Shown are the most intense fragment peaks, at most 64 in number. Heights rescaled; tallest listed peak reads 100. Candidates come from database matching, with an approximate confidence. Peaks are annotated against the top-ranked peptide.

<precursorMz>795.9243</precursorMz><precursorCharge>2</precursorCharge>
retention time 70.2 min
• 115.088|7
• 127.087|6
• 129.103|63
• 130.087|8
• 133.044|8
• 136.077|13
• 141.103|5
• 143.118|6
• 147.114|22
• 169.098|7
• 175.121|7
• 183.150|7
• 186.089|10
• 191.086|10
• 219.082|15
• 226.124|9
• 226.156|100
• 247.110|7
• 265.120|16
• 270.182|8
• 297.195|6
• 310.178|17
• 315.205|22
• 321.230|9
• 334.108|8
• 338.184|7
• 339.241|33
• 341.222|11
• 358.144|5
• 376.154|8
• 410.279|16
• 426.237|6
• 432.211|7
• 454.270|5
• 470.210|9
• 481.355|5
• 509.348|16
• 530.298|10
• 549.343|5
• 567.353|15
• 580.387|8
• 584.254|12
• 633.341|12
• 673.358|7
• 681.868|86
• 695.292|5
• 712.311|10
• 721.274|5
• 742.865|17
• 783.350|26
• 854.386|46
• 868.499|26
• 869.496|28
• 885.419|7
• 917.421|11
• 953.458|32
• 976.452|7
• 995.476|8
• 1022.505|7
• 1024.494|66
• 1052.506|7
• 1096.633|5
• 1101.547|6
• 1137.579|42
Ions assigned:
226.156	PK internal
681.868	y12²⁺
1024.494	y9
129.103	y1-H2O
854.386	y7
1137.579	y10
339.241	PKI internal
953.458	y8
783.350	y6
147.114	y1
310.178	y2
410.279	PKIA internal
509.348	PKIAV internal
567.353	b5
136.077	imm Y
584.254	y4
633.341	y11²⁺
712.311	y5
470.210	y3
580.387	PKIAVA internal
130.087	y1-NH3
133.044	imm C(cam)
673.358	y12-NH3²⁺
549.343	b5-H2O
454.270	b4
695.292	y5-NH3
Best match: LDPKIAVAAQNC[+57.0215]YK
Chance of being right: 0.99
Calculated mass: 1589.8236 Da | Error: +6.6 ppm | Share of listed intensity explained: 66% | Cleavages seen: 12 of 13 | Protein: Triosephosphate isomerase (TPI1, P60174) | Taxon: Homo sapiens | Neutral mass: 1589.834 Da

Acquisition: Sample: Homo sapiens. The sample: method: Q Exactive, LC-MS/MS. The digesting enzyme was trypsin. Note that fragmentation was by HCD.